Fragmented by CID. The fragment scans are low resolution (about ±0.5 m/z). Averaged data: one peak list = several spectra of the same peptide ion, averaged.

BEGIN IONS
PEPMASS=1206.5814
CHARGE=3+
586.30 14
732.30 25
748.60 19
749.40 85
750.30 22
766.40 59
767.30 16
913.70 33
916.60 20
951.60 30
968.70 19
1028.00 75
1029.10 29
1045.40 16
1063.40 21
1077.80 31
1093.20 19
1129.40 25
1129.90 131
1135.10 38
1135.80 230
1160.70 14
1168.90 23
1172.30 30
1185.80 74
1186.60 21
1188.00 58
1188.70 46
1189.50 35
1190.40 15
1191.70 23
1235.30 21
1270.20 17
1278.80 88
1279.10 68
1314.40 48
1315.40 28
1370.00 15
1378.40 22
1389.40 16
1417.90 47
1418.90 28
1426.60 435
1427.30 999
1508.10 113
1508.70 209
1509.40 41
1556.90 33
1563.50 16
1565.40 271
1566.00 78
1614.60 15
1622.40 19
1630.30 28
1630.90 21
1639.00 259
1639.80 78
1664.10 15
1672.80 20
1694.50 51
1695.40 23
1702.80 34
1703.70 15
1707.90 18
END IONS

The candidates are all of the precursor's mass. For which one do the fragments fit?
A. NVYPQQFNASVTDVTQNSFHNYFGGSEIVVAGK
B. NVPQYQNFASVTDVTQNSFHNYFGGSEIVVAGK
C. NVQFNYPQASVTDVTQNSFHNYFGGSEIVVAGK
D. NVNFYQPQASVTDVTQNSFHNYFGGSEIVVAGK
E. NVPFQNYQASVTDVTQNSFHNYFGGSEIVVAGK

NVQFNYPQASVTDVTQNSFHNYFGGSEIVVAGK, choice C.

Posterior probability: 99%
Assignments:
mz,ion
1426.60,y27(2+)
1565.40,y29(2+)
1639.00,y30(2+)
1508.70,y28(2+)
1129.90,y31-H2O(3+) or y31-NH3(3+)
1278.80,y24(2+)
749.40,b6-NH3
1028.00,y19(2+)
1185.80,y22(2+)
766.40,b6
1314.40,y25(2+)
1135.10,y21(2+)
1702.80,y31(2+)
1077.80,y20(2+)
750.30,b6-NH3 iso1
1378.40,y26(2+)
1235.30,y23(2+)
1063.40,y11
916.60,y10
767.30,b6 iso1